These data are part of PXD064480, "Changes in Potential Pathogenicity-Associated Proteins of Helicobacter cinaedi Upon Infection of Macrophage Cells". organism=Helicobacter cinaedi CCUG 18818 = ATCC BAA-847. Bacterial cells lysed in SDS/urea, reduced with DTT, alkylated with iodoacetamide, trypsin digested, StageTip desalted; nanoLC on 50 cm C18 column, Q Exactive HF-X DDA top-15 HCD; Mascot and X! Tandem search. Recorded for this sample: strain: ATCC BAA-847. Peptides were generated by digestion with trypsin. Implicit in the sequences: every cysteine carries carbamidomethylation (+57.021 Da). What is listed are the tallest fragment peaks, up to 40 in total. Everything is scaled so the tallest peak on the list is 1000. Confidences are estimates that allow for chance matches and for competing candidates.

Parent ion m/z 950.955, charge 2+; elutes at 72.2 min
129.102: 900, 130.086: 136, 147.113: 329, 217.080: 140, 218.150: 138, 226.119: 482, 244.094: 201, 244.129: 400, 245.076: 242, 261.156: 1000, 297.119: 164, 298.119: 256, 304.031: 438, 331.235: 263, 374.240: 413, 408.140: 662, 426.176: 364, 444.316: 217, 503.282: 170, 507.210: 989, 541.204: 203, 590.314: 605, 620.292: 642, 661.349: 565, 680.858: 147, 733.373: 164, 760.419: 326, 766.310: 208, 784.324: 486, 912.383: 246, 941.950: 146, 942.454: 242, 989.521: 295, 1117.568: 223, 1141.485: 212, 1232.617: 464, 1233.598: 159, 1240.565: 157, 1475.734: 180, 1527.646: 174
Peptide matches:
#1 [Gln->pyro-Glu]-QWQDKDQTQVASEINK 0.99
Elemental formula: C81H125N23O30; Calculated monoisotopic mass: 1899.8963 Da; Intensity explained: 66%; Cleavages seen: 13 of 15; Measured neutral mass: 1899.895 Da; Order not shown by the fragments: Q1-W2, T8-Q9
Labelled peaks:
  147.113 y1+
  261.156 y2+
  374.240 y3+
  503.282 y4+
  590.314 y5+
  661.349 y6+
  760.419 y7+
  989.521 y9+
  1117.568 y10+
  1232.617 y11+
  680.858 y12++
  1475.734 y13+
  298.119 b2+
  426.176 b3+
  541.204 b4+
  784.324 b6+
  912.383 b7+
  1141.485 b9+
  1240.565 b10+
  129.102 y1-H2O+
  130.086 y1-NH3+
  244.129 y2-NH3+
  766.310 b6-H2O+
  941.950 precursor-H2O++
  942.454 precursor-NH3++
  217.080 int(SE)
  244.094 int(QD)